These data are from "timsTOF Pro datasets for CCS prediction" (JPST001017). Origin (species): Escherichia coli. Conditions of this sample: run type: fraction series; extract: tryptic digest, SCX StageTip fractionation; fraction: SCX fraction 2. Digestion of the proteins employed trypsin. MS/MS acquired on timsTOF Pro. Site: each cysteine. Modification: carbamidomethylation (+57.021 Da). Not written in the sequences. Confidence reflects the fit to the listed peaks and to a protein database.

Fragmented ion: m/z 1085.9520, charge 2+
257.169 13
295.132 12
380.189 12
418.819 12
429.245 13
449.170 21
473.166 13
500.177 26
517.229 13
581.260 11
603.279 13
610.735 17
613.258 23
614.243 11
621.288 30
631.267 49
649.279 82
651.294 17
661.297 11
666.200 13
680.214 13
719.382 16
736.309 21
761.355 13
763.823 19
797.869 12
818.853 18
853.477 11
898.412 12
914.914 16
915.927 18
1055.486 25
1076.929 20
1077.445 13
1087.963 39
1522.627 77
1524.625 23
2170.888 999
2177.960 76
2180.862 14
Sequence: EGFDSLPESSEQEDDMLDK
Estimated probability: 60%
Identified fragments:
621.29 y5
736.31 y6
1522.63 y13
449.17 b4
649.28 b6
603.28 y5-H2O
631.27 b6-H2O
1076.93 prec-H2O²⁺
1077.45 prec-NH3²⁺
2170.89 prec